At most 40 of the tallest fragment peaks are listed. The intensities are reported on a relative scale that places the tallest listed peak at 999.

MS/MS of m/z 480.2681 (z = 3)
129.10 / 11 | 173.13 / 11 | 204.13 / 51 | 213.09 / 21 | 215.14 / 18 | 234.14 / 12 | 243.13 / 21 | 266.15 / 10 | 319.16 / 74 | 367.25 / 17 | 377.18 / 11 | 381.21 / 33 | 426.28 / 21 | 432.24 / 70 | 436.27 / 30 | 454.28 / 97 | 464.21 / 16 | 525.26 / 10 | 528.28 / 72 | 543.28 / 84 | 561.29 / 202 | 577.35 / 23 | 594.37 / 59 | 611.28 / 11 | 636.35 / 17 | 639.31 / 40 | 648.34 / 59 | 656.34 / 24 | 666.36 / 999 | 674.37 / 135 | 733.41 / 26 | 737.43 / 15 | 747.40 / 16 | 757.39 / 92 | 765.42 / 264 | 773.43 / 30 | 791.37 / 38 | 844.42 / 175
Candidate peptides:
#1 RPLSPDVIEIDGK | firm, 99%
Chemical formula: C63H107N17O21; Precursor mass error: -0.2 ppm; Explained intensity: 73%; Bonds covered: 8 of 12; Source protein: Uncharacterized protein (PPAR00522_LOCUS21716, A0A7S0YT11); Position in protein: 75-87
Peak annotations: y1-H2O 129.10; y2 204.13; PD internal 213.09; IE-CO internal 215.14; IE internal 243.13; y3 319.16; b3 367.25; a4 426.28; y4 432.24; b4-H2O 436.27; b4 454.28; y5-H2O 543.28; y5 561.29; b6 666.36; y6 674.37; a7 737.43; b7 765.42

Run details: Taxon: Polytomella sp. SAG 198.80. Protease: trypsin. What were the spectra measured on? Q Exactive HF.